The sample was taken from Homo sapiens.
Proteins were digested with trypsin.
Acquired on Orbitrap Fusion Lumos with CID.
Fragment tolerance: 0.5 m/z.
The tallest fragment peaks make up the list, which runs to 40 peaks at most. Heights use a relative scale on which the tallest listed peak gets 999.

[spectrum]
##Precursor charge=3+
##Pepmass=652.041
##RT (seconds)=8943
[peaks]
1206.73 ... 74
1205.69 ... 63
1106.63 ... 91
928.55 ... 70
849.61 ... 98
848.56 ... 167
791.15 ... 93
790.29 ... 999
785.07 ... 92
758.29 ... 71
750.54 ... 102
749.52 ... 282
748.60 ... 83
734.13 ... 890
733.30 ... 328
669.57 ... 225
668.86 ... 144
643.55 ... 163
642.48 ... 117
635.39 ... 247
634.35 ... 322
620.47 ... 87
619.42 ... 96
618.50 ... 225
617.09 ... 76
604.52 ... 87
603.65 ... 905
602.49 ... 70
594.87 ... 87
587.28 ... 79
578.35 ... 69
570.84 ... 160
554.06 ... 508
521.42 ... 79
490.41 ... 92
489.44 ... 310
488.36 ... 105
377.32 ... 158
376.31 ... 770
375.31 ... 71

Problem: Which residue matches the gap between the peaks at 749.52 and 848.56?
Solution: A residue mass of 99.07, that of valine (V), matches the observed gap of 99.04.

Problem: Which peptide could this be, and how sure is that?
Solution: [+229.1629]-GSTSGFLNIVMELK[+229.1629] - firm, 99%

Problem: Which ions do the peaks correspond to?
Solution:
375.31: y4^2
376.31: y1
377.32: y1 M+1
488.36: b8-18^2
489.44: y2
490.41: y2 M+1
554.06: b9^2
603.65: b10^2
618.50: y3
668.86: b11^2 or y9^2
733.30: b12^2
749.52: y4
750.54: y4 M+1
790.29: b13^2
848.56: y5
849.61: y5 M+1
1106.63: b9
1205.69: b10

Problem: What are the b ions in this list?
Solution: b9, b10, b12 and b13.

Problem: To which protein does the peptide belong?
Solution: Chromodomain-helicase-DNA-binding protein 2 (CHD2, O14647), residues 746 to 759.

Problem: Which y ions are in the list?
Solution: y1, y2, y3, y4 and y5.